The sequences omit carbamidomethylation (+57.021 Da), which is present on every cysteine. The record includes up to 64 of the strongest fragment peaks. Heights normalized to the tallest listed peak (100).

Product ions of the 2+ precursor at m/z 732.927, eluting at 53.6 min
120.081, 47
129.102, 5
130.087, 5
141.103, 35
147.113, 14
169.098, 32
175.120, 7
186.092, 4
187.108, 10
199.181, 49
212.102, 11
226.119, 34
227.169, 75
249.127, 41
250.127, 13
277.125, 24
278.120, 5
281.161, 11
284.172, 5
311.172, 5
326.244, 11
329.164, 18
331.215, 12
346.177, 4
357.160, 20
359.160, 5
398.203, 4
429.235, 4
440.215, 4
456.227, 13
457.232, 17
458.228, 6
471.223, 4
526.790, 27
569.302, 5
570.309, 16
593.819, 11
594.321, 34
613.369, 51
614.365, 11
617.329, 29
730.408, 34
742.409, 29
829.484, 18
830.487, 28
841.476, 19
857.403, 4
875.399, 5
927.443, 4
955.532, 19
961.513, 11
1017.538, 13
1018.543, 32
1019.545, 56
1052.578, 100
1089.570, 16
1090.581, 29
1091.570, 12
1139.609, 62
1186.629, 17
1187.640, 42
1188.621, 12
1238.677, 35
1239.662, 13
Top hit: LLVSPNVEPEVIR
Match confidence: 99%
Cleavages seen: 8 of 12; Source protein: 2-dehydro-3-deoxyphosphogalactonate aldolase, hypothetical (BruAb2_0295, Q579F5); Order taken from the database: P9-I12
Peak identities: 175.120 (y1), 199.181 (a2), 311.172 (int PNV), 326.244 (b3), 398.203 (int VSPN), 440.215 (int PNVE), 526.790 (y9²⁺), 570.309 (y10²⁺), 613.369 (y5), 742.409 (y6), 841.476 (y7), 955.532 (y8), 1052.578 (y9), 1139.609 (y10), 1238.677 (y11)
Apparently also in the isolation window: FEPAGMVIGNDAIK/2 at m/z 731.38, with 147.113 (y1), 617.329 (y6), 730.408 (y7), 829.484 (y8), 1017.538 (y10)

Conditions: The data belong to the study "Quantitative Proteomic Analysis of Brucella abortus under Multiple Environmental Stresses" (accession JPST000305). organism=Brucella abortus. Experimental condition: strain: 104-M; material: cells. The protein sample was treated with trypsin for digestion. Tandem mass spectra were obtained on Q Exactive.